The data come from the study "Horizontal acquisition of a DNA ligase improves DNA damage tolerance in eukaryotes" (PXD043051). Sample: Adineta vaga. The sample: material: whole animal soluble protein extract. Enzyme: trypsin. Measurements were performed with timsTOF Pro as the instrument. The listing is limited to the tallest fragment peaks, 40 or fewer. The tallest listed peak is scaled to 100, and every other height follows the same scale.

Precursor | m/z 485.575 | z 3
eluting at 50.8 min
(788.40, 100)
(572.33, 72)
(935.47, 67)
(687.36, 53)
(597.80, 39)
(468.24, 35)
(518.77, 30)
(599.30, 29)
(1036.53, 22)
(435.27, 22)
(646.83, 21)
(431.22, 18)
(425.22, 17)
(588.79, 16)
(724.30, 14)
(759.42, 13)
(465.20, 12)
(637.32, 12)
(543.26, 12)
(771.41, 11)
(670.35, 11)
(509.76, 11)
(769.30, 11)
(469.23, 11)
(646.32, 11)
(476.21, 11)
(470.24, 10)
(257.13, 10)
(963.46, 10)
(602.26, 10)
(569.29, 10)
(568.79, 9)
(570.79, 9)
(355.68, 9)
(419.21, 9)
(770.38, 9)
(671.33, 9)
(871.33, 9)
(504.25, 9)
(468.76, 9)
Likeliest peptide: YPGTTFTDHIFR
Match probability: 99%
Close rivals: none found
Mods: none | Formula: C68H95N17O19 | Intensity explained: 65% | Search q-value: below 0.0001 | Observed mass: 1453.703 Da
Ions assigned:
435.27 → y3
572.33 → y4
687.36 → y5
788.40 → y6
935.47 → y7
468.24 → y7^2
1036.53 → y8
518.77 → y8^2
569.29 → y9^2
597.80 → y10^2
646.32 → y11^2
431.22 → y11^3
509.76 → y8-H2O^2
588.79 → y10-H2O^2
637.32 → y11-H2O^2
465.20 → internal-TFTD